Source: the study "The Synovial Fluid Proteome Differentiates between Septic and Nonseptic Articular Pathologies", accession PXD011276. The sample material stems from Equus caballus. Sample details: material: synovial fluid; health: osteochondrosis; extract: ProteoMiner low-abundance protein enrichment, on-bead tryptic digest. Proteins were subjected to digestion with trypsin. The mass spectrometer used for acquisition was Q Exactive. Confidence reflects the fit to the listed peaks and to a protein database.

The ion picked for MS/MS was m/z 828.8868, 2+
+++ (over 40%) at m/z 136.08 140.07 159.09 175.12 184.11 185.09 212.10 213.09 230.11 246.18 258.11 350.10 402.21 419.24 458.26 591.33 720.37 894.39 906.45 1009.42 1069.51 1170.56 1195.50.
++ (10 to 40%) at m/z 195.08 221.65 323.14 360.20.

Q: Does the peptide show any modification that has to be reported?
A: Yes. What should be reported: deamidation on Q8.

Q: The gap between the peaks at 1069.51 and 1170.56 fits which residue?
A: The difference is 101.05, which corresponds to threonine (T), residue mass 101.05.

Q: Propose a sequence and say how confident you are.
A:
* QTEQTYWQ[+0.9840]ATPFR (near certain)

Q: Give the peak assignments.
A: Y immonium 136.08 | W immonium 159.09 | y1 175.12 | b2-H2O 212.10 | b2-NH3 213.09 | b2 230.11 | internal-EQ 258.11 | y3-NH3 402.21 | y3 419.24 | y5 591.33 | y6 720.37 | y7 906.45 | y8 1069.51 | y9 1170.56

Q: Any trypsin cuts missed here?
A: Count: 0.

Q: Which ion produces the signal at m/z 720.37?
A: The ion at m/z 720.37 is y6, corresponding to the last 6 residues (QATPFR), charge 1+.

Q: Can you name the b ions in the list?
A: b2.

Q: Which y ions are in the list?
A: y1, y3, y5, y6, y7, y8 and y9.